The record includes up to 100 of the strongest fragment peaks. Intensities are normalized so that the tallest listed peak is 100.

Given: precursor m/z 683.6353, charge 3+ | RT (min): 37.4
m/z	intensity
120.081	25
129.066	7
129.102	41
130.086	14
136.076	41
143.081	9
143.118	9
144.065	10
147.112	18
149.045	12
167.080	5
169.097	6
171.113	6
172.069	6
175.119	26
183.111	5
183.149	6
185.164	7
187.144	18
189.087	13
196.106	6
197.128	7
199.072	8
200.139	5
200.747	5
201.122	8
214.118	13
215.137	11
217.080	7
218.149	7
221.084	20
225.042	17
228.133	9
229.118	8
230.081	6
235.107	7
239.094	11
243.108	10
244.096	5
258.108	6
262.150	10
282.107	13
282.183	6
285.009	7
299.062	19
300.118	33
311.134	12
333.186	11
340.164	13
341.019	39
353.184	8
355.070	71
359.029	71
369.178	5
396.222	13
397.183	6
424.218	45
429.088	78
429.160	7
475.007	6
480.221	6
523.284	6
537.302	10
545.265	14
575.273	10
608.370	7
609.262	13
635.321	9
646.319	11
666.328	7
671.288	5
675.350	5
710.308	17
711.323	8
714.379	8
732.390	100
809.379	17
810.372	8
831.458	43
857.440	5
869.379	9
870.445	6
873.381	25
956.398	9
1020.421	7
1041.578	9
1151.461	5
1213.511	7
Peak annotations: y1+ +R = 175.119, y2+ +S = 262.150, y3+ +A = 333.186, y4+ +M[Oxidation] = 480.221, y5+ +E = 609.262, y6+ +T = 710.308, y7+ +Y = 873.381, y8+ +M[Oxidation] = 1020.421, b2+ +DT = 217.080, b5+ +TLN = 545.265, y7-CH4SO+ = 809.379, y10-CH4SO+ = 1213.511, b2-H2O+ = 199.072, b3-H2O+ = 300.118, a2+ = 189.087, immonium Y = 136.076
Best hit: DTTLNGAVEQM[Oxidation]YTEM[Oxidation]ASR
Probability correct: 99%
Other possibilities: nothing close
Mods: oxidation on M11 and oxidation on M15 | Calculated mass: 2047.8827 Da | Precursor error: +0.7 ppm | Intensity explained: 19% | Residues the ladder does not order: D1-T2, T3-N5, G6-Q10

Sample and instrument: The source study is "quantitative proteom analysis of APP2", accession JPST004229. Organism: Arabidopsis thaliana. Proteolysis: trypsin. Fragmentation by HCD; spectra measured on Orbitrap Exploris 480.